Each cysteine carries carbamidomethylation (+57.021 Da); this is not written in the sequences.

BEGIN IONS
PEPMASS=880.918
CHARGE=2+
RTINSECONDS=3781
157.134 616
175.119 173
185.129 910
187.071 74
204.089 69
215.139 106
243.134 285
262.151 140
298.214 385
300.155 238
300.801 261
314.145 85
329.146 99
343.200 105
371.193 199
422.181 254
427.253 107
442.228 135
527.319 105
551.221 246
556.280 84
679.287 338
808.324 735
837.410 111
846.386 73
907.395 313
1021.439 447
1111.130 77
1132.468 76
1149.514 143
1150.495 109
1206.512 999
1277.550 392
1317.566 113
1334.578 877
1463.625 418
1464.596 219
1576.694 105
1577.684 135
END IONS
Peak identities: 175.119: y1; 262.151: y2; 422.181: y3; 551.221: y4; 679.287: y5; 808.324: y6; 907.395: y7; 1021.439: y8; 1149.514: y9; 1206.512: y10; 1277.550: y11; 1334.578: y12; 1463.625: y13; 1576.694: y14; 185.129: b2; 298.214: b3; 427.253: b4; 1132.468: y9-NH3; 1317.566: y12-NH3; 837.410: b9-NH3; 157.134: a2; 187.071: internal EG; 215.139: internal LE-CO; 243.134: internal LE; 300.155: internal LEG; 314.145: internal GAGQ; 371.193: internal LEGA; 1577.684: y14 M+1
Likeliest peptide: AILEGAGQNVEQECSR - 99%
Modifications: only the fixed ones
Monoisotopic mass: 1759.8159 Da
Intensity explained: 87%
Backbone bonds with an ion: 14 of 15
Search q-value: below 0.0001
Stretches of unproven order: A1-I2

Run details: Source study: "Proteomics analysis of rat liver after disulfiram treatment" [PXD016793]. Organism of origin: Rattus norvegicus. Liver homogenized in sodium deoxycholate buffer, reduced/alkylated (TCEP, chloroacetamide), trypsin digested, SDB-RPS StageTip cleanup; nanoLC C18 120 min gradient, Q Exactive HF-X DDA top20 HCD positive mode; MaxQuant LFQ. Recorded for this sample: strain: Sprague-Dawley; material: liver; treatment: none (standard diet alone); dose: 0 mg/kg body weight; medium: standard diet; time: 12 weeks. Digest: trypsin. MS2 fragmentation method: HCD.